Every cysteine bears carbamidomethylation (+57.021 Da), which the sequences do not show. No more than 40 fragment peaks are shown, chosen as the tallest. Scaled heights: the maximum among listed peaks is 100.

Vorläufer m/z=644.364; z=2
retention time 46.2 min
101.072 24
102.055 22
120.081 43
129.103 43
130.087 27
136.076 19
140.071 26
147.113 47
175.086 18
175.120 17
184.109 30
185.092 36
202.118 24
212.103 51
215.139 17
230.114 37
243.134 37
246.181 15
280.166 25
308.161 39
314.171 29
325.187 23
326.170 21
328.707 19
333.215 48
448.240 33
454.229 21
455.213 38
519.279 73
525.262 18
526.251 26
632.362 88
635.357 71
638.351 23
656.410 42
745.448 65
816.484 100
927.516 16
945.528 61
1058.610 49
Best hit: QTLEALLADSVK (99%)
PTMs: none | Formula: C56H98N14O20 | Theoretical neutral mass: 1286.7082 Da | Bonds covered: 10 of 11 | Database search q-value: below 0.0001 | Observed mass: 1286.713 Da | Residues the ladder does not order: Q1-T2
Annotation:
816.484,y8+
632.362,y6+
519.279,y5+
635.357,precursor-H2O++
745.448,y7+
945.528,y9+
212.103,b2-H2O+
1058.610,y10+
333.215,y3+
147.113,y1+
129.103,y1-H2O+
455.213,b4-NH3+
243.134,internal LE
230.114,b2+
448.240,y4+
314.171,internal LEA
130.087,y1-NH3+
526.251,b5-NH3+
101.072,a1+
202.118,a2+
325.187,b3-H2O+
638.351,b6-H2O+
102.055,E immonium
326.170,b3-NH3+
454.229,b4-H2O+
525.262,b5-H2O+
215.139,internal TL
927.516,y9-H2O+
246.181,y2+

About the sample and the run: The biological source of the sample is Burkholderia sp. H5.7(2011). Cleaved with trypsin. Measurements were performed with Q Exactive as the instrument.